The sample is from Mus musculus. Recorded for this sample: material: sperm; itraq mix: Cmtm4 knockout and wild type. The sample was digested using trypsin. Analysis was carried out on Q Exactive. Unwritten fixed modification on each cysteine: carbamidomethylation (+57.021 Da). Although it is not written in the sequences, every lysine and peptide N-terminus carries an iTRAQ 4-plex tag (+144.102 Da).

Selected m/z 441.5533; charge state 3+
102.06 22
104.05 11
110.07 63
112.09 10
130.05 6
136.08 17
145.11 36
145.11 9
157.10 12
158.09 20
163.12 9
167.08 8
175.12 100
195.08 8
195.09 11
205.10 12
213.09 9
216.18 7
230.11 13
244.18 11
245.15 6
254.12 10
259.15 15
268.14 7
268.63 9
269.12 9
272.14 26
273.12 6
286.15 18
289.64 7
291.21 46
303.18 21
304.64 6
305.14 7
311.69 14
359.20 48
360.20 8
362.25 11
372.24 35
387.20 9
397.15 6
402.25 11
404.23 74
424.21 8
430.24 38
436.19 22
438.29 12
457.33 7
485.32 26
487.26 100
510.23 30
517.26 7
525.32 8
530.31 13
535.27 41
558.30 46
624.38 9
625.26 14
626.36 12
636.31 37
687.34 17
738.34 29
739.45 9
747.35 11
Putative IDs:
1. VDAGAETMTQR (99%)
Modified residues: only the fixed ones
Matched intensity: 55%
Neutral mass: 1321.638 Da
Termini: one end was not made by the enzyme
Peak annotations: 175.12 y1, 303.18 y2, 404.23 y3, 535.27 y4, 636.31 y5, 244.18 b1, 359.20 b2, 430.24 b3, 487.26 b4, 558.30 b5, 687.34 b6, 158.09 y1-NH3, 286.15 y2-NH3, 387.20 y3-NH3, 517.26 y4-H2O, 747.35 y6-H2O, 216.18 a1, 402.25 a3, 530.31 a5, 230.11 int. TQ, 102.06 immonium E, 104.05 immonium M, 112.09 immonium R-NH3, 145.11 cleaved tag